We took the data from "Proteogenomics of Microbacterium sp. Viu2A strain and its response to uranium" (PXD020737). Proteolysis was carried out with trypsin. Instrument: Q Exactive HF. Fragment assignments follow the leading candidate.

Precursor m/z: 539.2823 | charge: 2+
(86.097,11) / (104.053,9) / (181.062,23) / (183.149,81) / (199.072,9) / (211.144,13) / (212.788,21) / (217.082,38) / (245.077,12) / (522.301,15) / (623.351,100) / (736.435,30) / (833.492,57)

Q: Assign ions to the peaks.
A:
522.30 y4
623.35 y5
736.44 y6
833.49 y7
245.08 b2
217.08 a2
183.15 internal PI-CO
211.14 internal PI
86.10 immonium L/I

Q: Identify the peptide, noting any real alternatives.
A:
1. DEPITAYLR, very high